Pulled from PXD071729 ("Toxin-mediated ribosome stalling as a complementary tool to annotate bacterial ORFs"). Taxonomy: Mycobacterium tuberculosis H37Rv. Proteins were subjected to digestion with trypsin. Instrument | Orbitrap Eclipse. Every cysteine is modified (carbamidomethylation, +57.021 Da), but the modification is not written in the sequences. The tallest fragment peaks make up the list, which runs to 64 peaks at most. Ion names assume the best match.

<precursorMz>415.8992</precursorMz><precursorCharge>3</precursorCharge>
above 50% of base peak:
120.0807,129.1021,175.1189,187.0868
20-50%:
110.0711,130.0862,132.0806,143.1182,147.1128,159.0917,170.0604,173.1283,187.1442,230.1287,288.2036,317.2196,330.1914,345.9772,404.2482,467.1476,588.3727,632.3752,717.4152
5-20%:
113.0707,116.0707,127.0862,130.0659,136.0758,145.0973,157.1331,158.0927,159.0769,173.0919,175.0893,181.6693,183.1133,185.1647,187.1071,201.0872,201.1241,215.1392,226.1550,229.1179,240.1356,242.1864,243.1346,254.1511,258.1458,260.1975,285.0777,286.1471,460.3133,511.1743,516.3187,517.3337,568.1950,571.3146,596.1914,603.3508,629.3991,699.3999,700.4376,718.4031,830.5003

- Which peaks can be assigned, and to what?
  129.10: y1-H2O | 130.07: y2-NH3²⁺ | 130.09: y1-NH3 | 147.11: y1 | 159.09: immonium W | 230.13: a2 | 258.15: y2-H2O | 330.19: y9³⁺ | 404.25: y3 | 517.33: y4 | 588.37: y5 | 699.40: y6-H2O | 717.42: y6 | 830.50: y7

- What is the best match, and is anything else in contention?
  AWGTIEALKEK, probability 99%